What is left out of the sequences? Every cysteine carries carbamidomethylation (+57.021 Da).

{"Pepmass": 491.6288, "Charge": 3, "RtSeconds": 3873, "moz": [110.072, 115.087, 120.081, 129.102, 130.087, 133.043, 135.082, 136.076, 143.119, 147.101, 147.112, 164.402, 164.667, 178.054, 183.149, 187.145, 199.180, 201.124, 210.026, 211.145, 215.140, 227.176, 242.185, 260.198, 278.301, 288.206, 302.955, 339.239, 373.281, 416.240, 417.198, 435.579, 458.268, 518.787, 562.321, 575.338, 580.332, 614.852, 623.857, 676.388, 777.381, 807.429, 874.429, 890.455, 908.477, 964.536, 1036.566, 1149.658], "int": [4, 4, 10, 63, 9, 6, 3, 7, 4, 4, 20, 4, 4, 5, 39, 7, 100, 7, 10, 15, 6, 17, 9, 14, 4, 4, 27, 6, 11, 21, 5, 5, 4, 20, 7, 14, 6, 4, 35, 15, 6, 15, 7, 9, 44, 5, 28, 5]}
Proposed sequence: LIPLKTMTSDILK
Reliability: 0.99
Monoisotopic mass: 1471.8684 Da; Precursor error: -2.6 ppm; Intensity explained: 78%; Source protein: Mitotic spindle assembly checkpoint protein MAD2B (MAD2L2, Q9UI95); Position in protein: 186-198; Taxon: Homo sapiens; Precursor neutral mass: 1471.865 Da; Residues whose order the peaks leave open: S9-D10
Annotation: 129.10 -> y1-H2O, 130.09 -> y1-NH3, 147.11 -> y1, 183.15 -> internal-IP-CO, 187.15 -> y3 2+, 199.18 -> a2, 211.15 -> internal-IP, 227.18 -> b2, 242.19 -> y2-H2O, 260.20 -> y2, 339.24 -> internal-PLK, 373.28 -> y3, 416.24 -> y11 3+, 417.20 -> internal-TSDI, 518.79 -> y9 2+, 575.34 -> y5, 614.85 -> y11-H2O 2+, 623.86 -> y11 2+, 676.39 -> y6, 807.43 -> y7, 890.46 -> y8-H2O, 908.48 -> y8, 1036.57 -> y9, 1149.66 -> y10

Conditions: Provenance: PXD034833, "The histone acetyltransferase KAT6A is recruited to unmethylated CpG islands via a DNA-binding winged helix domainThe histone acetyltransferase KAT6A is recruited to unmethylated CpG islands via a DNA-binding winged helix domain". The sample was obtained from Homo sapiens. Sample conditions: strain: HEK293; material: cells; extract: FLAG immunoprecipitation. Digestion enzyme: trypsin. Instrument and fragmentation method: Q Exactive HF, HCD.